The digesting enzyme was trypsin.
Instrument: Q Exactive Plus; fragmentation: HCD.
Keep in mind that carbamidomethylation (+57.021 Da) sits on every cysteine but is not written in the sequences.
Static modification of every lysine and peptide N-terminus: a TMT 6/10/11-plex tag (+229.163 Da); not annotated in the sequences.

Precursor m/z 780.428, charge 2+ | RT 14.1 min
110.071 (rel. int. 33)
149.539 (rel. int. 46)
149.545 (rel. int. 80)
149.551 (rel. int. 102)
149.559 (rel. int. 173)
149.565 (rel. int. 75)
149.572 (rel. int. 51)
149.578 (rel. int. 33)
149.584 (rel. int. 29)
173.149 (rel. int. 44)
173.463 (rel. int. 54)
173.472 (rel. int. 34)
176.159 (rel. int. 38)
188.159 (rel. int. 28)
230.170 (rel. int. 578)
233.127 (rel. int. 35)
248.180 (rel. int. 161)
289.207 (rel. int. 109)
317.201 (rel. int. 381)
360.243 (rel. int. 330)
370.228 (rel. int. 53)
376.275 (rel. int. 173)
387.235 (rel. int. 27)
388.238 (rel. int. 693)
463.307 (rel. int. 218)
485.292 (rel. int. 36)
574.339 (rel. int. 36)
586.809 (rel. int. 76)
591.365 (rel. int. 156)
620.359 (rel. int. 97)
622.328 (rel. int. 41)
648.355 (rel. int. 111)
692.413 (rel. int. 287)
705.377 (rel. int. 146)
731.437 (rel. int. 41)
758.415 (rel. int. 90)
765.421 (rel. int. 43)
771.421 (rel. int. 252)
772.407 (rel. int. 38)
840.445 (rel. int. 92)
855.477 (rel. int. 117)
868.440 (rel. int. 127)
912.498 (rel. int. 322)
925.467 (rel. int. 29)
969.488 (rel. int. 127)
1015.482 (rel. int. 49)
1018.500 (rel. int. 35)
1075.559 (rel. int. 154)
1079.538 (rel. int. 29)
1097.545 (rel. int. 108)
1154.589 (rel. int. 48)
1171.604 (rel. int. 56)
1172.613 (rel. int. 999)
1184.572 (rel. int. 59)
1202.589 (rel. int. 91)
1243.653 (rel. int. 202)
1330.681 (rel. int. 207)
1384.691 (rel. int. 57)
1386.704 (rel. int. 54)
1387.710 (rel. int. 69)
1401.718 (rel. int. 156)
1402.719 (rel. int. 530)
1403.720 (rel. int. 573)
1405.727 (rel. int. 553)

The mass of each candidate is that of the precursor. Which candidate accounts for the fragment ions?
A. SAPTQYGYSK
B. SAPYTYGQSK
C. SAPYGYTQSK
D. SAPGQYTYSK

It's C: SAPYGYTQSK. For the b and y ions, the match counts are 12 for A, 16 for B, 20 for C and 12 for D.

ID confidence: 99%
Matched peaks:
tag ion: 230.170
a1+: 289.207
b1+: 317.201
a2+: 360.243
b2-H2O+: 370.228
y1+: 376.275
b2+: 388.238
y2+: 463.307
b3+: 485.292
y3-NH3+: 574.339
y8++: 586.809
y3+: 591.365
a4+: 620.359
y9++: 622.328
b4+: 648.355
y4+: 692.413
b5+: 705.377
prec-H2O++: 771.421
a6+: 840.445
y5+: 855.477
b6+: 868.440
y6+: 912.498
b7+: 969.488
y7+: 1075.559
b8-H2O+: 1079.538
b8+: 1097.545
y8+: 1172.613
b9+: 1184.572
y9+: 1243.653